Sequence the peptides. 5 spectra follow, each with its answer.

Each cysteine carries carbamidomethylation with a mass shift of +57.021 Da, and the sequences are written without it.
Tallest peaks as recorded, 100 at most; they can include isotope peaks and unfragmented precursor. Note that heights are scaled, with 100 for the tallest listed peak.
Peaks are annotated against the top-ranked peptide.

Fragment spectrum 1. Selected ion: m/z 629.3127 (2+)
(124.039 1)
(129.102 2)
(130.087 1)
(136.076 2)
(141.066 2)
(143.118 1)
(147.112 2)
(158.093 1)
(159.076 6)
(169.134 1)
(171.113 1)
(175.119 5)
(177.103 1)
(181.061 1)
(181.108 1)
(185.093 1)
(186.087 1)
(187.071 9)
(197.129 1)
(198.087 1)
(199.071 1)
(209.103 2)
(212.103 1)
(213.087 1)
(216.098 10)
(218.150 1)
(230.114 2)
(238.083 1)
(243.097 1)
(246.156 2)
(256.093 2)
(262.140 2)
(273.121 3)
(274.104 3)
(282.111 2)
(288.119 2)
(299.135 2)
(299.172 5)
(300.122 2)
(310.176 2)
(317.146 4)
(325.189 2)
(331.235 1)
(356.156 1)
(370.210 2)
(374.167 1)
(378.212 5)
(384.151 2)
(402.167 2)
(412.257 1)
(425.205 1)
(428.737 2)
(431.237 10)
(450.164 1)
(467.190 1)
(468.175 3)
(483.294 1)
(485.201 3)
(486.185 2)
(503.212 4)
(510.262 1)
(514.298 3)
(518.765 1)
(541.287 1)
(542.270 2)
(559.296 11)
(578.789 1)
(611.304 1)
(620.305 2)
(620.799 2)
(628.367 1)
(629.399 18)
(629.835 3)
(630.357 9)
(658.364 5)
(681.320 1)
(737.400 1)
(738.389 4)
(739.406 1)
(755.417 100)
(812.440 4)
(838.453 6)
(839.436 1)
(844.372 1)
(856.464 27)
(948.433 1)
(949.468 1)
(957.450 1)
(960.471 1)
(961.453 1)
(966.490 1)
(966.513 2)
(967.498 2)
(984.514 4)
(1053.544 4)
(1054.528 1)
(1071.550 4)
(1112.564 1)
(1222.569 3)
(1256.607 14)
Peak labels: y1 (175.119), y2 (246.156), y4 (431.237), y5 (559.296), y6 (658.364), y7 (755.417), y7^2 (378.212), y8 (856.464), y8^2 (428.737), y9 (984.514), y10 (1071.550), b2 (187.071), b3 (274.104), b4 (402.167), b5 (503.212), y1-17 (158.093), y5-17 (542.270), y7-17 (738.389), y8-18 (838.453), y8-17 (839.436), y9-18 (966.513), y9-17 (967.498), y10-18 (1053.544), y10-17 (1054.528), b3-18 (256.093), b4-18 (384.151), b5-18 (485.201), b5-17 (486.185), b7-18 (681.320), a2 (159.076), a4 (374.167), p-18^2 (620.305), internal PV-28 (169.134), internal QG (186.087), internal PV (197.129), internal SQ-18 (198.087), internal QT-18 (212.103), internal SQ (216.098), internal QT (230.114), internal SQT-18 (299.135), internal SQT (317.146), internal PVQ (325.189)
Leading candidate: GESQTPVQGQAR, confident
Modified residues: none
Residues the ladder does not order: G1-E2, G9-Q10

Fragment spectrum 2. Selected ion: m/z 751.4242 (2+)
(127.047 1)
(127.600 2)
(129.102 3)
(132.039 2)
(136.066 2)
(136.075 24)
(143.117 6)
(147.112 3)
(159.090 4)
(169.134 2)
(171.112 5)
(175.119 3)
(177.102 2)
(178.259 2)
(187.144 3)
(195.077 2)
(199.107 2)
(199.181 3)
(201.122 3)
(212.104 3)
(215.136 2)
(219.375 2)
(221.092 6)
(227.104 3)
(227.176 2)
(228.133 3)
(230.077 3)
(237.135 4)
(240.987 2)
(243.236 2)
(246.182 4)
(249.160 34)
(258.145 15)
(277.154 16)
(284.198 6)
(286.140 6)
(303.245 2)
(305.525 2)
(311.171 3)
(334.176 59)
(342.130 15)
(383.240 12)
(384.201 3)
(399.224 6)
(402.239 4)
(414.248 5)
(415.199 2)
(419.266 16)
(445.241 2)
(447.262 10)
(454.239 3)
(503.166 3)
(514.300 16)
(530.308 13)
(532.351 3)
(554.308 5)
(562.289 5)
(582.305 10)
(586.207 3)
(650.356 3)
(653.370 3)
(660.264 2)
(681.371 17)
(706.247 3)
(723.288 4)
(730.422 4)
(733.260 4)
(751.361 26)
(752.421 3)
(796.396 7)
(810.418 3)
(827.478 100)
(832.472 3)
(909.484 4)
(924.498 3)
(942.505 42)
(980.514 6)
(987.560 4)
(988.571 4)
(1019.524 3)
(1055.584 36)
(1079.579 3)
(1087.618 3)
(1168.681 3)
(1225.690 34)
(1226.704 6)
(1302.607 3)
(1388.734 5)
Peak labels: y1 (147.112), y2 (246.182), y3 (383.240), y4 (530.308), y6 (730.422), y7 (827.478), y7^2 (414.248), y8 (942.505), y9 (1055.584), y10 (1168.681), y11 (1225.690), y12 (1388.734), b2 (277.154), b3 (334.176), b4 (447.262), y1-18 (129.102), y8-18 (924.498), a2 (249.160), a4 (419.266), internal GL-28 (143.117), internal GL (171.112), internal LL-28 (199.181), internal SI (201.122), internal YG (221.092), internal LL (227.176), internal HV (237.135), internal GLL (284.198), internal FHV (384.201), internal GLLD (399.224), internal PSIF (445.241), internal PSIFH (582.305), internal PSIFHV (681.371), imm. Y (136.075), y11 iso1 (1226.704)
Leading candidate: LYGLLDPSIFHVK, confident
Modified residues: none
Residues the ladder does not order: S8-I9

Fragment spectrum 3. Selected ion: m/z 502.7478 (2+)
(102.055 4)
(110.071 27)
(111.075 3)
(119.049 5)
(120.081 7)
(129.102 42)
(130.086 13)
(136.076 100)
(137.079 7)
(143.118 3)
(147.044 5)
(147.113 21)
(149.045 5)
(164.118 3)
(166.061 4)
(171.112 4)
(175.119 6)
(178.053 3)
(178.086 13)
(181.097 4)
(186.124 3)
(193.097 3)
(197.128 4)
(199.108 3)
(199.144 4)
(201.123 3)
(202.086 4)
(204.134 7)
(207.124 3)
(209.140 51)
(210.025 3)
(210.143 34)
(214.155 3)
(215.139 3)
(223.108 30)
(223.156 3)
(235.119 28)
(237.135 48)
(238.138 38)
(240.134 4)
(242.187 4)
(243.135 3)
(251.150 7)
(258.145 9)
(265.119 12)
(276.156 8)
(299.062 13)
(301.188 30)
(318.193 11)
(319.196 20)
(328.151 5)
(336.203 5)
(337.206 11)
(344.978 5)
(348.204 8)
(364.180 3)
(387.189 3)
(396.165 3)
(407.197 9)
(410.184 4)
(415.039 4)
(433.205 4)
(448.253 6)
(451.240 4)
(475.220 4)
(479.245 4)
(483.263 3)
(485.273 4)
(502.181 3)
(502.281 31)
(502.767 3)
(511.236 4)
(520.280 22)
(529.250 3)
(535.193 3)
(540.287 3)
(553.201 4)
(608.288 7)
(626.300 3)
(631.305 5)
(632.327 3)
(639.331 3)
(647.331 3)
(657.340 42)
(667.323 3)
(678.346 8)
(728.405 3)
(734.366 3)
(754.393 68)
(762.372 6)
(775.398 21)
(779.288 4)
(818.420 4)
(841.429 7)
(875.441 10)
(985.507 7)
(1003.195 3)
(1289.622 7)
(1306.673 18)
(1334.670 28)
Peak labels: y1 (147.113), y2 (276.156), y3 (407.197), y4 (520.280), y5 (657.340), y6 (754.393), y7 (841.429), y1-18 (129.102), y1-17 (130.086), y2-18 (258.145), y5-18 (639.331), a2 (223.108), internal PHL (348.204), internal PHLM (479.245), internal HLME (511.236), internal PHLME (608.288), imm. E (102.055), imm. H (110.071), imm. Y (136.076), imm. H iso1 (111.075), imm. Y iso1 (137.079)
Leading candidate: YSPHLMEK, confident
Modified residues: none
Residues the ladder does not order: none

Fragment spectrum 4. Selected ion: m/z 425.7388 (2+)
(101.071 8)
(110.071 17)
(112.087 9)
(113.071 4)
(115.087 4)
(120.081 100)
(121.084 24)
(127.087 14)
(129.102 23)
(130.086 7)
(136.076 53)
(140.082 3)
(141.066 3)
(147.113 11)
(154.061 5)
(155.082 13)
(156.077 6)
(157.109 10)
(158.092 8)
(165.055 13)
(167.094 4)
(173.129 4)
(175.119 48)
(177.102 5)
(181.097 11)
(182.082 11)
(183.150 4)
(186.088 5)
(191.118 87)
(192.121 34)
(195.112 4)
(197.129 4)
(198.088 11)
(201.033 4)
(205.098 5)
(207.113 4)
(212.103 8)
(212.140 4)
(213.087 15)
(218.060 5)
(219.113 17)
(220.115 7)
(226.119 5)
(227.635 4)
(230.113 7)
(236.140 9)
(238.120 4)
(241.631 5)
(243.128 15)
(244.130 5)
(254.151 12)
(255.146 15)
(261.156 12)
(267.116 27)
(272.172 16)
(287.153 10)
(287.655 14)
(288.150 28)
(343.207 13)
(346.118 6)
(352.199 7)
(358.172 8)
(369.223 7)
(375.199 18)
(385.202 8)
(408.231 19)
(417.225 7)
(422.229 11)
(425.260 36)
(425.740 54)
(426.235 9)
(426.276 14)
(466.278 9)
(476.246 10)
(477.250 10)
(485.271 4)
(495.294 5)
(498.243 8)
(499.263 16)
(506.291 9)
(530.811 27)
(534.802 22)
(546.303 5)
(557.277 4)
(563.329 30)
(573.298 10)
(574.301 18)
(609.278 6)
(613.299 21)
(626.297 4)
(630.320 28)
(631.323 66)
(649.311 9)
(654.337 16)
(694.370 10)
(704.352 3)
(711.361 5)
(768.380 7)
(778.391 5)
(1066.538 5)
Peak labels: y1 (175.119), y2 (272.172), y3 (369.223), y4 (466.278), y5 (563.329), y6 (694.370), b2 (288.150), b3 (385.202), b4^2 (241.631), y1-18 (157.109), y1-17 (158.092), y2-17 (255.146), y3-17 (352.199), y5-17 (546.303), p-17^2 (417.225), p^2 (425.740), imm. R-17 (112.087)
Leading candidate: RMPPPPR, confident
Modified residues: none
Residues the ladder does not order: none

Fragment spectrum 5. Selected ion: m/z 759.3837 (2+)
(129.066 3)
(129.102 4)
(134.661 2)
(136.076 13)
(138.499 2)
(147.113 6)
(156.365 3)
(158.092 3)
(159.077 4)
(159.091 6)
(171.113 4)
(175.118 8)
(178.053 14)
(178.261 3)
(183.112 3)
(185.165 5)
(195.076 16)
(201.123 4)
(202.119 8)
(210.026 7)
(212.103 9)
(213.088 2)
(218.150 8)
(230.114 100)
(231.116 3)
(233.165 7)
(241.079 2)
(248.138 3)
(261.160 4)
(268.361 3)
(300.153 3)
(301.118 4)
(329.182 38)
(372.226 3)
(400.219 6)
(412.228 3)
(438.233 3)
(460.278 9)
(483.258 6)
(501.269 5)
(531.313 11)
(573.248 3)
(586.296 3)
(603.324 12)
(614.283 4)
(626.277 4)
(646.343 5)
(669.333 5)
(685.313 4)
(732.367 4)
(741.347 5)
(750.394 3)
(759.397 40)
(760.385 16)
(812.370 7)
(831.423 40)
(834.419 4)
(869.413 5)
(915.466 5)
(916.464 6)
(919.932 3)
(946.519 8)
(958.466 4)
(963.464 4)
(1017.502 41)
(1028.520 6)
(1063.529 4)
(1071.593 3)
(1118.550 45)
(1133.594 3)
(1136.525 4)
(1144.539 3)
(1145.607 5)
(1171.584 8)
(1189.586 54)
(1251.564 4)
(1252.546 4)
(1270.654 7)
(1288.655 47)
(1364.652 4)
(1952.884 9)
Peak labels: y1 (147.113), y2 (218.150), y4 (460.278), y5 (531.313), y6 (646.343), y8 (831.423), y9 (1017.502), y10 (1118.550), y11 (1189.586), y12 (1288.655), b2 (230.114), b3 (329.182), b4 (400.219), b5 (501.269), b11 (1171.584), y1-18 (129.102), y2-17 (201.123), y11-18^2 (586.296), y12-18 (1270.654), b2-18 (212.103), b2-17 (213.088), b5-18 (483.258), b6-18 (669.333), a2 (202.119), a4 (372.226), internal VA (171.113), internal DAL (300.153), internal AND (301.118), imm. W (159.091), b2 iso1 (231.116)
Leading candidate: TQVATWANDALEAK, confident
Modified residues: none
Residues the ladder does not order: T1-Q2, A7-N8

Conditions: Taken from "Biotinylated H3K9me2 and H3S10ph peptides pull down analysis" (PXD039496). Sample from Mus musculus. Proteins were proteolysed with trypsin. Mass spectrometer: Orbitrap Fusion Lumos. Where isotope peaks gave a fragment's charge, it was converted to its singly charged m/z.